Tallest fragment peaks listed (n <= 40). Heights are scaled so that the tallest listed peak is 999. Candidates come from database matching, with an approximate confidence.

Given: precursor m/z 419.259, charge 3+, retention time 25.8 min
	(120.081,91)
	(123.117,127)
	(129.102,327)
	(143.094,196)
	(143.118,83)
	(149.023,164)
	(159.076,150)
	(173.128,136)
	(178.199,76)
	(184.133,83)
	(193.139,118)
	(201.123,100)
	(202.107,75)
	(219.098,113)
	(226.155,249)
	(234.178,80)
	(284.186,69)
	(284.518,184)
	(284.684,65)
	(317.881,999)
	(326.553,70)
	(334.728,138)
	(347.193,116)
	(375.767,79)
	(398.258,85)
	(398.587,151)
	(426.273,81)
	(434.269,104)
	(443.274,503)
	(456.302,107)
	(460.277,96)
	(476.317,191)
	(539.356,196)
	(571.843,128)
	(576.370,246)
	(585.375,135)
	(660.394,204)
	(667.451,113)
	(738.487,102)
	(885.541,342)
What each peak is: 173.13 is a2; 201.12 is b2; 219.10 is y2; 347.19 is y3; 426.27 is internal VPKT; 434.27 is y8-H2O 2+; 443.27 is y8 2+; 460.28 is y4; 539.36 is internal PKTVI; 571.84 is y11 2+; 660.39 is y6; 667.45 is internal PKTVIK; 885.54 is y8
Suggested sequence: ISAVPKTVIKAE
P(correct): 99%
Mods: none; Chemical formula: C57H102N14O17; Share of listed intensity explained: 33%; Backbone bonds with an ion: 7 of 11; Organism: Physcomitrium patens; Neutral mass: 1254.755 Da

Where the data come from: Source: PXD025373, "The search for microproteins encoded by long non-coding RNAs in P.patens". Origin (species): Physcomitrium patens. Experimental condition: material: gametophore; extract: endogenous peptides. There was no protease digestion in this experiment. Precursors were fragmented using HCD; instrument: Q Exactive HF.